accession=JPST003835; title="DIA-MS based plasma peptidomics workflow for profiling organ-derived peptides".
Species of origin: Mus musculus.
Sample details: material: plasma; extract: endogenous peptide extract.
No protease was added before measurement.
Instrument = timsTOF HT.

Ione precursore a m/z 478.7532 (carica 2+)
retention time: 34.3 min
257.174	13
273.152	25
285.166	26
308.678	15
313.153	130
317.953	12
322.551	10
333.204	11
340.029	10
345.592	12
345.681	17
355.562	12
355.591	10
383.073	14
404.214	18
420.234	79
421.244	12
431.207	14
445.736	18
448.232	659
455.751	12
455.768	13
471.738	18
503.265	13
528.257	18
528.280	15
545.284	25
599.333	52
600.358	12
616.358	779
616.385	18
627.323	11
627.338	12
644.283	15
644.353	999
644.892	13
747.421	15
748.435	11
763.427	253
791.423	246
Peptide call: RGAYPVFF, 0.99
PTMs: none
Molecular formula: C48H65N11O10
Error: +0.3 ppm
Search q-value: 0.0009
Protein match: Cytochrome P450 2F2 (Cyp2f2, P33267)
Residues: 98-105
Taxon: Mus musculus
Observed mass: 955.492 Da
Fragment matches:
  257.174 a3
  285.166 b3
  313.153 y2
  420.234 a4
  431.207 b4-NH3
  448.232 b4
  528.257 b5-NH3
  545.284 b5
  616.358 a6
  627.323 b6-NH3
  644.353 b6
  763.427 a7
  791.423 b7